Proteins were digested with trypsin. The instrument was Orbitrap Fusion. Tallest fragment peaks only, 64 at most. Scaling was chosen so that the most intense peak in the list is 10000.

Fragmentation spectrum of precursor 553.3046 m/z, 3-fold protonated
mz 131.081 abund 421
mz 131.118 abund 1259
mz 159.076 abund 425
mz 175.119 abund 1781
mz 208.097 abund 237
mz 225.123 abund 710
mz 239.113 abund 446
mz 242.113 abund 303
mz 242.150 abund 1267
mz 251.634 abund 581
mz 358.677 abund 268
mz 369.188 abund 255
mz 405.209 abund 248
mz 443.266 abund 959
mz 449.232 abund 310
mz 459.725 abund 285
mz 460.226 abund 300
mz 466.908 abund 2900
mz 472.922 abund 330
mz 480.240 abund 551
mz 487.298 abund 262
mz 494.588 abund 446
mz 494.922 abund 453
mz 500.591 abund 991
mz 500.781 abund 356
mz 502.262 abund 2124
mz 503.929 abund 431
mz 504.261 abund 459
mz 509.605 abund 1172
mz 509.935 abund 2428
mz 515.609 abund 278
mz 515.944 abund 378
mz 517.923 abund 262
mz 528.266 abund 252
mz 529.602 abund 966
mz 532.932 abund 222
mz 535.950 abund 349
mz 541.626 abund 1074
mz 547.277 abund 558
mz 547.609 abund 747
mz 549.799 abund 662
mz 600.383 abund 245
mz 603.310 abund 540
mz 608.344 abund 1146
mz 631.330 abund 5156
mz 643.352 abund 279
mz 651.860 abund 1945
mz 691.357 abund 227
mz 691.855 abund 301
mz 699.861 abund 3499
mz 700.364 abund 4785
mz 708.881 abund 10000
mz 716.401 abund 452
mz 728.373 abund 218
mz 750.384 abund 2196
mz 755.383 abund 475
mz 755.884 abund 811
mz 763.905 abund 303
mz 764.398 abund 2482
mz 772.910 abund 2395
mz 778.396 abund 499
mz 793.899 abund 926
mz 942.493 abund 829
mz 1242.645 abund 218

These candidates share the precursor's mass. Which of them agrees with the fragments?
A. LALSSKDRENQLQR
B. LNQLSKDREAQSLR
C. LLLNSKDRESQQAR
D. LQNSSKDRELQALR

Answer D: LQNSSKDRELQALR. The number of matched b and y ions is 5 for A, 3 for B, 2 for C and 10 for D.

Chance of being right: 99%
Ion assignments: 175.119 (y1), 225.123 (b2-NH3), 242.150 (b2), 443.266 (y7++), 472.922 (y12+++), 487.298 (y4), 500.781 (y8++), 515.609 (y13+++), 515.944 (y13+++ 13C), 600.383 (y5), 608.344 (y10++), 643.352 (y11-NH3++), 651.860 (y11++), 700.364 (y12-NH3++), 708.881 (y12++), 763.905 (y13-H2O++), 764.398 (y13-NH3++), 772.910 (y13++)
Likely also present: ASTHYRPELTPTER, 3+, precursor 553.28. Ions: 159.076 (b2), 405.209 (y3), 502.262 (y4), 603.310 (y5), 942.493 (y8)